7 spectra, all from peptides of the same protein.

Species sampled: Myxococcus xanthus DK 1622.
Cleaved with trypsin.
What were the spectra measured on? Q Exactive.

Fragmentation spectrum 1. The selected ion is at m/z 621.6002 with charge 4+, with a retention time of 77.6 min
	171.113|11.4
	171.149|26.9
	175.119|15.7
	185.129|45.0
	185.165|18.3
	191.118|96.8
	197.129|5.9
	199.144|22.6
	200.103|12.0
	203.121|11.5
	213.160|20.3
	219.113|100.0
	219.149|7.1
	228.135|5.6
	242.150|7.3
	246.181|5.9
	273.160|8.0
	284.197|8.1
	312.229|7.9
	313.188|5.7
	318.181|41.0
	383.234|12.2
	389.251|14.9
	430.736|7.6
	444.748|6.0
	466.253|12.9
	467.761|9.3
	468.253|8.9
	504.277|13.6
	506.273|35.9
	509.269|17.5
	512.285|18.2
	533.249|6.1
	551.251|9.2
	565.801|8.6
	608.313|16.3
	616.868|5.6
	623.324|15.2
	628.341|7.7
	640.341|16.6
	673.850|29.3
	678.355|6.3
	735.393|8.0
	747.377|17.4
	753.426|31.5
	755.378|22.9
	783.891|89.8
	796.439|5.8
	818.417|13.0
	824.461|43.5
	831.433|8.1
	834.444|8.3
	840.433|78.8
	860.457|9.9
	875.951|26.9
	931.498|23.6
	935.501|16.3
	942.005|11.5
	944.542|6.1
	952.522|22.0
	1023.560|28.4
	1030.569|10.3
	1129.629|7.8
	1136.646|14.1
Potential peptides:
- AFVVLAPGHTASPVLAQALQEHVK (very strong)
Annotated peaks:
a2	191.12
b2	219.11
y2	246.18
internal-VLA	284.20
internal-VVL	312.23
internal-LAQ	313.19
b3	318.18
y8-H2O++	467.76
y8-NH3++	468.25
y4	512.29
y18+++	628.34
y5	640.34
y6	753.43
y15++	796.44
y7	824.46
y8-NH3	935.50
y18++	942.01
y8	952.52
y9	1023.56
y10	1136.65

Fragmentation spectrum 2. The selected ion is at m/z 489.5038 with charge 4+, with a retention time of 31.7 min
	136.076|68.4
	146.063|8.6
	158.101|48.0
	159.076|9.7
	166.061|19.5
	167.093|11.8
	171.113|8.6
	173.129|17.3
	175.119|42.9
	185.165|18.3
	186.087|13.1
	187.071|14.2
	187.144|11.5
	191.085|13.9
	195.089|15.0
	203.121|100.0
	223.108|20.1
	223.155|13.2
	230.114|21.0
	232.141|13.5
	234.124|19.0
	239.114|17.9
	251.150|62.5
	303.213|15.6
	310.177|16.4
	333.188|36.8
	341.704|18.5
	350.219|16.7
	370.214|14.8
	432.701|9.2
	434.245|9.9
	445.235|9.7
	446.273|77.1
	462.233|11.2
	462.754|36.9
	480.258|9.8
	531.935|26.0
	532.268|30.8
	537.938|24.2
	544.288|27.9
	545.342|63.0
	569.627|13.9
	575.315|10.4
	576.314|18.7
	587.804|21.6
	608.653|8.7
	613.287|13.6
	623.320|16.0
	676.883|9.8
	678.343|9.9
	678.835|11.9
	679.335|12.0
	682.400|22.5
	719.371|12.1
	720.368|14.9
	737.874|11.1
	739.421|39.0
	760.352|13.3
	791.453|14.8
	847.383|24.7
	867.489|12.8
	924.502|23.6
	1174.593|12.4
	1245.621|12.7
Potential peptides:
- MVLHTQASYGQGHVITGR (very strong)
Annotated peaks:
Imm-Y	136.08
internal-AS	159.08
internal-GH-CO	167.09
y1	175.12
internal-GQ	186.09
internal-GH	195.09
a2	203.12
internal-LH-CO	223.16
internal-TQ	230.11
y2	232.14
internal-HT	239.11
internal-LH	251.15
y3	333.19
y6++	341.70
internal-VLH	350.22
y7++	370.21
y8++	434.25
y4	446.27
y9++	462.75
internal-LHTQ	480.26
y15+++	537.94
y10++	544.29
y5	545.34
y11++	587.80
y17+++	608.65
y12++	623.32
y13-H2O++	678.34
y13-NH3++	678.84
y13-NH3++ M+1	679.34
y6	682.40
y14++	737.87
y7	739.42
y8	867.49
y9	924.50
y11	1174.59
y12	1245.62

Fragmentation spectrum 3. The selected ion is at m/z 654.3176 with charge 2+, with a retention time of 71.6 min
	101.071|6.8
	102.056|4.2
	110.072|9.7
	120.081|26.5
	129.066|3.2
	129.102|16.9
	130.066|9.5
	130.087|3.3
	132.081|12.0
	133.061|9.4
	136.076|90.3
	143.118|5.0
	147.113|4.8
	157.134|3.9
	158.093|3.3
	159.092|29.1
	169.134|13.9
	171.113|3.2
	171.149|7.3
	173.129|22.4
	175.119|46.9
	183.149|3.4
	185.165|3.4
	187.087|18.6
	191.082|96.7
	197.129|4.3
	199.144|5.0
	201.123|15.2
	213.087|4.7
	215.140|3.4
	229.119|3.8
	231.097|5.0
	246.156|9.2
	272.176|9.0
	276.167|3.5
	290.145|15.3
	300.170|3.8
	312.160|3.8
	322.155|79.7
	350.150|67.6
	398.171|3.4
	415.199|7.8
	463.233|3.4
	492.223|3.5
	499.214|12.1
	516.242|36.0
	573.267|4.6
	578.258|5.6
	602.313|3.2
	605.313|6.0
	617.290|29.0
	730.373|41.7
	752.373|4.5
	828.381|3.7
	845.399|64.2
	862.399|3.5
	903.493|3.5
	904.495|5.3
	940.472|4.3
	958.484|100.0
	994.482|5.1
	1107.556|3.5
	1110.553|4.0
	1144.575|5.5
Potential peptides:
- YWLDLTPEDR (very strong)
Annotated peaks:
Imm-E	102.06
Imm-Y	136.08
y1-NH3	158.09
Imm-W	159.09
y1	175.12
internal-LT-H2O	197.13
internal-LD-CO	201.12
internal-LT	215.14
internal-LD	229.12
internal-WL-CO	272.18
y2	290.15
internal-WL	300.17
a2	322.16
b2	350.15
internal-WLD	415.20
b3	463.23
y4-NH3	499.21
y4	516.24
b4	578.26
y5	617.29
y6	730.37
y7-NH3	828.38
y7	845.40
y8-H2O	940.47
y8	958.48

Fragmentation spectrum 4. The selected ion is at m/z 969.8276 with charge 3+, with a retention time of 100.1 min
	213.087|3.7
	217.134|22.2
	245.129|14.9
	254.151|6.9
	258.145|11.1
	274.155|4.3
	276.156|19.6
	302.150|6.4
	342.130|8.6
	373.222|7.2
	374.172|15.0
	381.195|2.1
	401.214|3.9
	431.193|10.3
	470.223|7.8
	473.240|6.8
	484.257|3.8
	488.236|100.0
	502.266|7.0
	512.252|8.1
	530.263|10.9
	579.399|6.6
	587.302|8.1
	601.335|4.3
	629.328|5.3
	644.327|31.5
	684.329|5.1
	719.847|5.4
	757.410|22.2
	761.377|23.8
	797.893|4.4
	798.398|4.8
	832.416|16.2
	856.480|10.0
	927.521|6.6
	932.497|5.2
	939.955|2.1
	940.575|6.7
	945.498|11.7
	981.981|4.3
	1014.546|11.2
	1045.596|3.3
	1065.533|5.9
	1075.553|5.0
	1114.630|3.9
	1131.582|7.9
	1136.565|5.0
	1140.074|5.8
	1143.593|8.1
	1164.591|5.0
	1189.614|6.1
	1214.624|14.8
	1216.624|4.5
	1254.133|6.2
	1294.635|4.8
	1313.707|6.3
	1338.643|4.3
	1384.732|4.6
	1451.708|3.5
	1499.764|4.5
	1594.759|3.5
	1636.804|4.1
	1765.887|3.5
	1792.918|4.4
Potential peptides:
- VGPFEVESALLEHDAVAESAVIGVPDEK (very strong)
Annotated peaks:
internal-PD	213.09
internal-PF-CO	217.13
internal-PF	245.13
b3	254.15
y2-H2O	258.15
y2	276.16
internal-GPF	302.15
internal-PDE	342.13
a4	373.22
internal-PFE	374.17
b4	401.21
internal-GPFE	431.19
y4-H2O	470.22
internal-PFEV	473.24
y4	488.24
a5	502.27
b5-H2O	512.25
b5	530.26
y5	587.30
a6	601.34
b6	629.33
y6	644.33
y7	757.41
b15++	797.89
b15++ M+1	798.40
y8	856.48
y9	927.52
b19-H2O++	981.98
y10	1014.55
y21++	1075.55
y22++	1140.07
y11	1143.59
y23++	1189.61
y12	1214.62
y24++	1254.13
y13	1313.71
y14	1384.73
y15	1499.76
y16	1636.80

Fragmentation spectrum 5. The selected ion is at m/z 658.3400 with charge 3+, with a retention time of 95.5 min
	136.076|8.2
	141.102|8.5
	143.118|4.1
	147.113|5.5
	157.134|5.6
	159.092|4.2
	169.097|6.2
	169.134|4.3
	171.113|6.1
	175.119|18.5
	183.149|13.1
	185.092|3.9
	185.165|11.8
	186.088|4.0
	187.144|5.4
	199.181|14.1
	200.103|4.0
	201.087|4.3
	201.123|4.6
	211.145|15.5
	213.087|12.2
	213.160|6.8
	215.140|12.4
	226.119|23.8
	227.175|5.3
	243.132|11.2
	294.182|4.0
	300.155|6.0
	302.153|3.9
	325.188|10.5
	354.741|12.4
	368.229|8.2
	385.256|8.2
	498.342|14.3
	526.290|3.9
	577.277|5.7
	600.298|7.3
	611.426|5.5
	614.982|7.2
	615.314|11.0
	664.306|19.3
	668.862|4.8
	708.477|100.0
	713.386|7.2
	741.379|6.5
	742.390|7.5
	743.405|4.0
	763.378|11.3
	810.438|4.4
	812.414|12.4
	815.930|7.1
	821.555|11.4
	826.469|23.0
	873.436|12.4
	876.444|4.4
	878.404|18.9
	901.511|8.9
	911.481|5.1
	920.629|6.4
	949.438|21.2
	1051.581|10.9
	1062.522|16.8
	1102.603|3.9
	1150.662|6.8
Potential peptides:
- LEVAEAQAVIADVSC[Carbamidomethyl]LER (very strong)
Annotated peaks:
y1	175.12
a2	215.14
b2	243.13
internal-EVA	300.16
y4	577.28
y5	664.31
a7	713.39
b7	741.38
y6	763.38
b8	812.41
y7	878.40
b9	911.48
y8	949.44
y9	1062.52

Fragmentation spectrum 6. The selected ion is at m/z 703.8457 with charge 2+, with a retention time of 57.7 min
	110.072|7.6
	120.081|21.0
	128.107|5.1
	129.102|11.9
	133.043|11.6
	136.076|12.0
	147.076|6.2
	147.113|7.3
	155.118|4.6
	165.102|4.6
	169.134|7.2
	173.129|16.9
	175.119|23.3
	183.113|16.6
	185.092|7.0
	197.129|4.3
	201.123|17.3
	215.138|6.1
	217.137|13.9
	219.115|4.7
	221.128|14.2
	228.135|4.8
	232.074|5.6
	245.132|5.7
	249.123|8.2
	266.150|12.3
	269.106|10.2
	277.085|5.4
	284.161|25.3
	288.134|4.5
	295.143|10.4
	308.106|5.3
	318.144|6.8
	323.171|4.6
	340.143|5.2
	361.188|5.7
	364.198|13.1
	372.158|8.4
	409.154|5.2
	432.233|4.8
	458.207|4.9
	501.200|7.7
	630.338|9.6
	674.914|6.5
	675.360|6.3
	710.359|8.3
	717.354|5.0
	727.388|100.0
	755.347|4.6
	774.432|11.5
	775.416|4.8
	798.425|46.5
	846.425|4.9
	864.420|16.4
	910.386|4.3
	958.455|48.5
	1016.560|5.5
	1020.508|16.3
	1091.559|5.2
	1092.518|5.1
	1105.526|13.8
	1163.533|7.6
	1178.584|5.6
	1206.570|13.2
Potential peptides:
- VTTFC[Carbamidomethyl]APPTAWR (very strong)
Annotated peaks:
Imm-F	120.08
Imm-C(cam)	133.04
a2	173.13
y1	175.12
b2-H2O	183.11
b2	201.12
internal-TF-CO	221.13
internal-C[Carbamidomethyl]A	232.07
internal-TF	249.12
internal-APP	266.15
b3-H2O	284.16
internal-FC[Carbamidomethyl]	308.11
y6++	364.20
internal-TFC[Carbamidomethyl]	409.15
y3	432.23
y5	630.34
y6-NH3	710.36
y6	727.39
y7	798.43
y8	958.46
y9	1105.53
y10	1206.57

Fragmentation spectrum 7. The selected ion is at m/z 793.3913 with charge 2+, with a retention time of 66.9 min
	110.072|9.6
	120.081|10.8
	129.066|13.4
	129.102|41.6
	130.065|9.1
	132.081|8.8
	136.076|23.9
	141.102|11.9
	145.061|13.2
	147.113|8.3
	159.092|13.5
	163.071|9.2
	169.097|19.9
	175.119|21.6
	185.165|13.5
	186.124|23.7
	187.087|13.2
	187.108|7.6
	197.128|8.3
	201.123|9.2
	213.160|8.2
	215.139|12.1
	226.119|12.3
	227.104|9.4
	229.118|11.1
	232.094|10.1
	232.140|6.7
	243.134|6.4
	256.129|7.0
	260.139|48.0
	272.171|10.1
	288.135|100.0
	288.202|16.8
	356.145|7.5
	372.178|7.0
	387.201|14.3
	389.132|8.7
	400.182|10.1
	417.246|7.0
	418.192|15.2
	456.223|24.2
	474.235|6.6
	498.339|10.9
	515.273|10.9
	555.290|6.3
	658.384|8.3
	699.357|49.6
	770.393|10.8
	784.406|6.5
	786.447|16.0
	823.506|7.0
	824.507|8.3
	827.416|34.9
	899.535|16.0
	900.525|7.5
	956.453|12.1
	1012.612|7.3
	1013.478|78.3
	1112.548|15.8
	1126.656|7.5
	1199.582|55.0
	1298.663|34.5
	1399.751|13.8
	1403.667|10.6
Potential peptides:
- TWVSVGEGAPSPWGR (very strong)
Annotated peaks:
internal-GA	129.07
internal-AP-CO	141.10
Imm-W	159.09
internal-AP	169.10
y1	175.12
internal-VS	187.11
internal-GAP	226.12
y2	232.14
internal-APS	256.13
a2	260.14
b2	288.14
b3	387.20
b4-H2O	456.22
b4	474.24
y4	515.27
b5-H2O	555.29
y6	699.36
y7	770.39
y8	827.42
y9	956.45
y10	1013.48
y11	1112.55
y12	1199.58
Likely interfering peptide: GKTGDNLLQQLELR/2 at m/z 792.94, with b2 186.12, y2 288.20, y3 417.25, y5 658.38, y6 786.45, y7 899.54, y8 1012.61, y9 1126.66, y12 1399.75

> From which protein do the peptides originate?
AMP-binding protein (MXAN_0949, Q1DDR3).

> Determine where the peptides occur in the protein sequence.
LEVAEAQAVIADVSCLER (136-153), TWVSVGEGAPSPWGR (166-180), MVLHTQASYGQGHVITGR (217-234), YWLDLTPEDR (235-244), VTTFCAPPTAWR (294-305), VGPFEVESALLEHDAVAESAVIGVPDEK (462-489), AFVVLAPGHTASPVLAQALQEHVK (496-519).

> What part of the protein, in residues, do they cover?
23% of the protein: 125 of 555 residues.